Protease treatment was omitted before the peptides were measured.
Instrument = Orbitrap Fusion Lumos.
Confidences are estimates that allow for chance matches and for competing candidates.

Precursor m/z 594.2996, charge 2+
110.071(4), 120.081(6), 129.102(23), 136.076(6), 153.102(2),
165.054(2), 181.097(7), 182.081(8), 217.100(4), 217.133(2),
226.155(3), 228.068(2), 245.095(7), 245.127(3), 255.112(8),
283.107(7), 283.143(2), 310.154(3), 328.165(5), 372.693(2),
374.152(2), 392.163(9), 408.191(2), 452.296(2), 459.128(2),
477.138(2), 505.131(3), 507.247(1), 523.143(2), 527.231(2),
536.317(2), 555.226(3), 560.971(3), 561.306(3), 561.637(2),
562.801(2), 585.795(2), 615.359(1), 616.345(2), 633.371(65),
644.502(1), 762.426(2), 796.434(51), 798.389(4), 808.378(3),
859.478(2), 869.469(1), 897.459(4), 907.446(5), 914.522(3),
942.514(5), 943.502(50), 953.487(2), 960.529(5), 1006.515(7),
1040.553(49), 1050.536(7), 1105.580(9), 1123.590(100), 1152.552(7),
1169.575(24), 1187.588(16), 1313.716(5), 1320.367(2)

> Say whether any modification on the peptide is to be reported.
Yes, modified as follows: oxidation on M1.

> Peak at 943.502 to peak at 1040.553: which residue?
The observed gap, 97.051, agrees with the residue mass of proline (P), 97.053.

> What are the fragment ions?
[(182.081, "y1 +Y"), (536.317, "y4 +RVV"), (633.371, "y5 +P"), (796.434, "y6 +Y"), (943.502, "y7 +F"), (1040.553, "y8 +P"), (245.095, "b2 +M(+15.99)P"), (392.163, "b3 +F"), (555.226, "b4 +Y"), (808.378, "b6 +PR"), (907.446, "b7 +V"), (1006.515, "b8 +V"), (616.345, "y5-NH3"), (181.097, "b2-CH4SO"), (328.165, "b3-CH4SO"), (374.152, "b3-H2O"), (942.514, "b8-CH4SO"), (217.100, "a2"), (527.231, "a4"), (1187.588, "precursor"), (217.133, "PF-CO internal"), (245.127, "PF internal"), (408.191, "PFY internal"), (452.296, "PRVV internal"), (120.081, "imm. F"), (136.076, "imm. Y")]

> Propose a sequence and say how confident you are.
#1 M(+15.99)PFYPRVVY (prob. 99%)

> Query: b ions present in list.
b2, b3, b4, b6, b7 and b8.

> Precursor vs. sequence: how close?
The computed m/z is 594.2995; the error is therefore +0.1 ppm.